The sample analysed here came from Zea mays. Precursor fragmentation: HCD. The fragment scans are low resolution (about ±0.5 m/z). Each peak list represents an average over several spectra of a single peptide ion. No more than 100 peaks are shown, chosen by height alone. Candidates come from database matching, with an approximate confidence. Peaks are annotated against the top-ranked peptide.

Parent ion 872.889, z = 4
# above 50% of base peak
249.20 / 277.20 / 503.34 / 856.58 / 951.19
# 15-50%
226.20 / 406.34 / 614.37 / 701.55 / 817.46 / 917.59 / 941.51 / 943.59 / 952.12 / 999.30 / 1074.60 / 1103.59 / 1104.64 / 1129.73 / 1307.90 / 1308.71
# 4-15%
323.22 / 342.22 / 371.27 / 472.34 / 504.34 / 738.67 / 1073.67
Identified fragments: 249.20 a2, 951.19 y18++, 503.34 y5, 856.58 y16-H2O++, 277.20 b2, 1308.71 y12, 614.37 b5-H2O, 1074.60 y10, 1129.73 y21++, 1103.59 b9, 406.34 b3, 1307.90 y24++, 943.59 y9-NH3, 1104.64 b9 iso1, 504.34 y5 iso1, 738.67 b12++, 371.27 y3-H2O
Ranking:
1. LYEEPKDPMQDELGNQGHVSM[Oxidation]NNEDVGGQNK (confidence 80%)
2. LYEEPKDPM[Oxidation]QDELGNQGHVSMNNEDVGGQNK (confidence 5%)
The site of the modification is ambiguous.